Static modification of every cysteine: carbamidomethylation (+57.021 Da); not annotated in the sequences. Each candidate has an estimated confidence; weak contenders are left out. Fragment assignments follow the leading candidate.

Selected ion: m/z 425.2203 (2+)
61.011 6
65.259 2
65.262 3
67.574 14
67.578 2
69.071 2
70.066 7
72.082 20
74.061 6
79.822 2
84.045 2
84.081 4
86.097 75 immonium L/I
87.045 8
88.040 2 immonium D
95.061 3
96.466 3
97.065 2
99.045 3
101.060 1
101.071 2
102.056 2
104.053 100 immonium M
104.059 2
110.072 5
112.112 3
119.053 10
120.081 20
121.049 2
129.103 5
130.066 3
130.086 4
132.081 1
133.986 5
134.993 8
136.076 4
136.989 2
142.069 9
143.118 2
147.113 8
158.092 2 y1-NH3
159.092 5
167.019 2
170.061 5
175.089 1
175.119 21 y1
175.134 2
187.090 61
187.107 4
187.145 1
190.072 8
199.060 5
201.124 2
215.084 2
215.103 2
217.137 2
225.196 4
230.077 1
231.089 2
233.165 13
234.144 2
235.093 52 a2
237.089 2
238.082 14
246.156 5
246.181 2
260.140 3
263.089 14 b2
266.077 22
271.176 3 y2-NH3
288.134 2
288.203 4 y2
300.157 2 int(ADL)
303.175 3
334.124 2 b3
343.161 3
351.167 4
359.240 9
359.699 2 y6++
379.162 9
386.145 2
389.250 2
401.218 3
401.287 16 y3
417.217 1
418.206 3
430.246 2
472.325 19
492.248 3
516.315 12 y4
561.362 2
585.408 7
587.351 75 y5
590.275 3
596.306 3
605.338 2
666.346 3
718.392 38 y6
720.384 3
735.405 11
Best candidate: MMADLLR
Confidence in the match: 0.99
Modifications: none
Calculated mass: 848.4248 Da
Mass error: +1.4 ppm
Backbone bonds with an ion: 6 of 6
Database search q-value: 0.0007
Protein match: Vab-10 (WBGene00097822, A0A2A6BT21)
Residues: 1590-1596
Organism: Pristionchus pacificus

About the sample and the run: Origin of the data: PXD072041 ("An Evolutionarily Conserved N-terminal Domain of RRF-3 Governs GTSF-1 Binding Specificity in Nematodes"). Species in the dataset: Caenorhabditis briggsae and Pristionchus pacificus. Conditions of this sample: material: whole animals (gravid adults); genotype: wild type; treatment: IgG control (rabbit IgG); time: adult; extract: immunoprecipitation. Digest: trypsin. How were the spectra acquired? On Q Exactive Plus, using HCD.